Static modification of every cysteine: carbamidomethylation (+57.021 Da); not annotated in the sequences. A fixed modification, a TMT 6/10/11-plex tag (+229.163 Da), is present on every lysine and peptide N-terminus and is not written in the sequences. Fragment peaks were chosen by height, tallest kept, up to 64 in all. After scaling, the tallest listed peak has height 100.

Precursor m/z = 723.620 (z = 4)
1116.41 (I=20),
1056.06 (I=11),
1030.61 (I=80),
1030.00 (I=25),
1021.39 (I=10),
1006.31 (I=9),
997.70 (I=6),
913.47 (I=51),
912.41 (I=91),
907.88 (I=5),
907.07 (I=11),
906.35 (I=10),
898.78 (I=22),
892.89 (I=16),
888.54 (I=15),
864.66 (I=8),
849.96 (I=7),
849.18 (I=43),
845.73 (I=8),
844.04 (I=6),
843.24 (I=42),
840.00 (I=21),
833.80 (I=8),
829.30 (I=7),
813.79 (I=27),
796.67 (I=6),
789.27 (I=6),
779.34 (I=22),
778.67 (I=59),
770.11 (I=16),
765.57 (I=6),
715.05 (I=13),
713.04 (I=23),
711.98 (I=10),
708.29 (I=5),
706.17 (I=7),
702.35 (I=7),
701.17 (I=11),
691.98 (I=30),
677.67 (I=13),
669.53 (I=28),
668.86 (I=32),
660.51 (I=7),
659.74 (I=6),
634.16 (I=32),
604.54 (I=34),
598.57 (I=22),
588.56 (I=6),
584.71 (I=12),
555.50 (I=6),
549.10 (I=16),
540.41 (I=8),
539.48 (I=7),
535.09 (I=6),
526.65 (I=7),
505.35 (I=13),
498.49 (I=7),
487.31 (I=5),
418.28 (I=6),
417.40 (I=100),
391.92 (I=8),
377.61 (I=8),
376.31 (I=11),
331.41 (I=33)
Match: AVRPEVNTVASSDEVCDGDREK
Estimated confidence: very strong
Elemental formula: C113[13C]8H201N33[15N]2O44S | Cleavages seen: 14 of 21 | Source protein: Lysine-specific demethylase PHF2 (PHF2, O75151) | Taxon: Homo sapiens | Precursor neutral mass: 2890.451 Da | Residues the ladder does not order: A1-E5, S12-D13, C16-D17, G18-D19
Identified fragments:
m/z 331.41: y3^2
m/z 376.31: y1
m/z 391.92: b5^2
m/z 417.40: y5^2
m/z 487.31: y2-H2O
m/z 498.49: b7^2
m/z 505.35: y2
m/z 549.10: b8^2
m/z 598.57: b9^2
m/z 604.54: y8^2
m/z 634.16: b10^2
m/z 677.67: b11^2
m/z 711.98: b12-H2O^2
m/z 770.11: y11^2 or b13-NH3^2
m/z 778.67: b13^2
m/z 813.79: y12^2
m/z 843.24: b14^2
m/z 849.18: y13^2
m/z 892.89: b15^2
m/z 898.78: y14^2
m/z 1006.31: y16^2
m/z 1030.00: b17^2
m/z 1116.41: b19^2

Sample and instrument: The sample material stems from Homo sapiens. Recorded for this sample: run type: fraction series; strain: Jurkat; material: cells; health: T-cell acute lymphoblastic leukemia cell line; time: 4 hours; tmt channels: vehicle (DMSO) x3, ALV1 1 µM, ALV2 1 µM; fraction: 20. Protein digestion was performed with trypsin. Acquisition details: instrument Orbitrap Fusion Lumos, fragmentation CID. Fragment masses are of low resolution, good to about 0.5 m/z.